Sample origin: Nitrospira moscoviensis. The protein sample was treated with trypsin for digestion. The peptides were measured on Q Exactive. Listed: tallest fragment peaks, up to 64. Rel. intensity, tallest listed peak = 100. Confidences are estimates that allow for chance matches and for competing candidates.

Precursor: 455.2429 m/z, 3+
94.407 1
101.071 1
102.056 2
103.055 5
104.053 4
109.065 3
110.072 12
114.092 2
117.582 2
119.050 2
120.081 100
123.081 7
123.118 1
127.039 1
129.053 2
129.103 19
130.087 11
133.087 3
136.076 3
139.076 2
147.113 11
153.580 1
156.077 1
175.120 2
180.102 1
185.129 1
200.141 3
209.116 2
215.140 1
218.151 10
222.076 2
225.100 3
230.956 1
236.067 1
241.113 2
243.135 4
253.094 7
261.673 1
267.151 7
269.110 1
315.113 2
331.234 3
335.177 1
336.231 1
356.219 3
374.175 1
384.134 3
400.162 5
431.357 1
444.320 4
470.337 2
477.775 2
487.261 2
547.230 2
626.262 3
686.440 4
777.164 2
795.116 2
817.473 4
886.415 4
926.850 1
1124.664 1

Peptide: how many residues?
It has 11 residues.

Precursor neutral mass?
From (m/z − 1.00728) × 3 we get 1362.707 Da.

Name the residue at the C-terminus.
Lysine, written K.

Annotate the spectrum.
102.06 = Imm-E, 104.05 = Imm-M, 110.07 = Imm-H, 120.08 = Imm-F, 129.10 = y1-H2O, 130.09 = y1-NH3, 147.11 = y1, 185.13 = internal LA, 200.14 = y2-H2O, 215.14 = internal LE-CO, 218.15 = y2, 225.10 = internal DH-CO, 243.14 = internal LE, 253.09 = internal DH, 267.15 = a2, 331.23 = y3, 356.22 = internal LEL, 374.18 = internal MLE, 384.13 = internal DHM, 400.16 = internal FDH, 444.32 = y4, 477.78 = y8++, 487.26 = internal MLEL, 547.23 = b4, 686.44 = y6, 817.47 = y7

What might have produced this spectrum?
FFDHMLELLAK (confidence 0.99)

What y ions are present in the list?
y1, y2, y3, y4, y6, y7 and y8.

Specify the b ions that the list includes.
b4.

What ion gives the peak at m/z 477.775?
What appears at m/z 477.775 is y8++, namely the last 8 residues (HMLELLAK), charge 2+.